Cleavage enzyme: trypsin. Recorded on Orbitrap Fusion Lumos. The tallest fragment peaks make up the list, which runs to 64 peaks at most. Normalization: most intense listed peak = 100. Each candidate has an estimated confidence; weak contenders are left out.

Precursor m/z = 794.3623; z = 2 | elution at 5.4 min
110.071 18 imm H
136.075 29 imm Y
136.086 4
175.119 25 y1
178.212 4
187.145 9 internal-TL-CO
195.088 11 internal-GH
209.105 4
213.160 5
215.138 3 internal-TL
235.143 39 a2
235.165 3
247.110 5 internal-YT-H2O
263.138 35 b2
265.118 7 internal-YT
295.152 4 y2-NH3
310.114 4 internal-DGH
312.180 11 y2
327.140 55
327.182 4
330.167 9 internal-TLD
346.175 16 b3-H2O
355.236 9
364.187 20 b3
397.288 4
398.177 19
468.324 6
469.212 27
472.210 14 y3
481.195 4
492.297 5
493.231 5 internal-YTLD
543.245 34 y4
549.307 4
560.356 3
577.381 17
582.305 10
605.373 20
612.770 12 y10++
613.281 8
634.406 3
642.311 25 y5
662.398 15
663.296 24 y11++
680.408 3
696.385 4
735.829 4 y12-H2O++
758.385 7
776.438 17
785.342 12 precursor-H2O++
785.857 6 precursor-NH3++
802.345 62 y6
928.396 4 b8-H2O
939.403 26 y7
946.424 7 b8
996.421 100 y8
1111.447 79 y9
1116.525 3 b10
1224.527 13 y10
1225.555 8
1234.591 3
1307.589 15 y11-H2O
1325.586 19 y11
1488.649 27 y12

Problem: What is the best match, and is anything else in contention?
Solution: VYTLDGHC[+57.0215]VAC[+57.0215]HR
Conf.: confident, 99%
Lower-ranked matches: n/a

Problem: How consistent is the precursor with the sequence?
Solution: m/z (calc) = 794.3614; error = +1.2 ppm.

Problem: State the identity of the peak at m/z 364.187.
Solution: Peak m/z 364.187 -> b3: the first 3 residues (VYT), charge 1+.

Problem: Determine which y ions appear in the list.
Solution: y1, y2, y3, y4, y5, y6, y7, y8, y9, y10, y11 and y12.